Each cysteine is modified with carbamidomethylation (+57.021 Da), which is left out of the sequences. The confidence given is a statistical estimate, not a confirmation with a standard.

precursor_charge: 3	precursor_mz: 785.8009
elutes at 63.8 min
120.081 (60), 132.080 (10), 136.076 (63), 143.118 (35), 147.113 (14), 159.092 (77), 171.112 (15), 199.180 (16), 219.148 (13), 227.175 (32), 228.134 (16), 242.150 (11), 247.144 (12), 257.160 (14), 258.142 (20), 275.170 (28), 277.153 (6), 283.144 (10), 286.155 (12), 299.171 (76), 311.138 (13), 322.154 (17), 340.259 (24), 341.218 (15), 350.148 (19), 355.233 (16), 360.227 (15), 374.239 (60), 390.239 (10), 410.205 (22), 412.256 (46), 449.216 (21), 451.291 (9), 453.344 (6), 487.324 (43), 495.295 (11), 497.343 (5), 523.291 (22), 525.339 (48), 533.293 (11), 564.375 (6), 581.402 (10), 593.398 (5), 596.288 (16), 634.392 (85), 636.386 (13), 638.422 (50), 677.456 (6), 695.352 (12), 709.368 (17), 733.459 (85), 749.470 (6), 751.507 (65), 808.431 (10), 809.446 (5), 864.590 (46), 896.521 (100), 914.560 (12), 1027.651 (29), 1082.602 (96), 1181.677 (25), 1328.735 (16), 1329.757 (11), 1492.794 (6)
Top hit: AVQLLILLYFVWYVFIVQK
Match probability: 0.99
Lower-ranked matches: nothing close
Modifications: none | Formula: C122H183N23O24 | Monoisotopic mass: 2354.3806 Da | Precursor mass error: +0.1 ppm | Intensity explained: 91% | Bonds covered: 17 of 18 | Protein: P2X purinoceptor 2 (P2RX2, Q9UBL9) | Residues: 47-65 | Organism: Homo sapiens | Neutral mass: 2354.381 Da | Order not fixed by the main ion series: A1-V2
Marked peaks: {"imm. F": 120.081, "imm. Y": 136.076, "a2": 143.118, "y1": 147.113, "imm. W": 159.092, "b2": 171.112, "internal LL-CO": 199.180, "internal FV-CO": 219.148, "internal LL": 227.175, "internal VQ": 228.134, "internal QL": 242.150, "internal FV": 247.144, "y2-H2O": 257.160, "y2-NH3": 258.142, "y2": 275.170, "internal LY": 277.153, "internal YF-CO": 283.144, "internal VW": 286.155, "b3": 299.171, "internal YF": 311.138, "internal WY-CO": 322.154, "internal LLI": 340.259, "internal VQL": 341.218, "internal WY": 350.148, "internal QLL": 355.233, "internal VFI": 360.227, "y3": 374.239, "internal LLY": 390.239, "internal YFV": 410.205, "b4": 412.256, "internal VWY": 449.216, "internal LLIL": 453.344, "y4": 487.324, "a5": 497.343, "internal LYFV": 523.291, "b5": 525.339, "y8-NH3 2+": 533.293, "internal YFVW": 596.288, "y5": 634.392, "b6": 638.422, "y6": 733.459, "b7": 751.507, "b8": 864.590, "y7": 896.521, "b9": 1027.651, "y8": 1082.602, "y9": 1181.677, "y10": 1328.735}

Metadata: Taxon: Homo sapiens. Proteins were cut into peptides with trypsin. Frag. method: HCD.